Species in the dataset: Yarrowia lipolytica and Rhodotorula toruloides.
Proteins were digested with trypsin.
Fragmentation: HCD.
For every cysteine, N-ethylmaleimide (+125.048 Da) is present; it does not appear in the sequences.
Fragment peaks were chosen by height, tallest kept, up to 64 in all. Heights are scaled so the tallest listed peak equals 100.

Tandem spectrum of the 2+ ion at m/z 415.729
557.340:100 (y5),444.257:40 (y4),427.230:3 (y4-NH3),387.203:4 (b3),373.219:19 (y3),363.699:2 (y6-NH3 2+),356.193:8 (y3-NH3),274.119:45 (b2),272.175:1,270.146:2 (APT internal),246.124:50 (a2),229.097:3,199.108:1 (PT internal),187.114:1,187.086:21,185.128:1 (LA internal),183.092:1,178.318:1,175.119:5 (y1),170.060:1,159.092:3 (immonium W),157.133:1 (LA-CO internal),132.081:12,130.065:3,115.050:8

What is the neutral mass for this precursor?
Computed: 829.443 Da. Method: (m/z − 1.00728) × 2.

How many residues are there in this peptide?
Its length is 7 residues.

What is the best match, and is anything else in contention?
SWLAPTR (98%)

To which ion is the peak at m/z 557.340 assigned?
The identity of the m/z 557.340 peak is y5: the last 5 residues (LAPTR), charge 1+.

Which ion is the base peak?
m/z 557.340 is due to y5, that is, the last 5 residues (LAPTR), charge 1+.

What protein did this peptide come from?
RHTO0S03e01442g1_1 (RHTO0S_03e01442g, A0A061AKC2, Rhodotorula toruloides), residues 631 to 637 (shared; other genes: 2).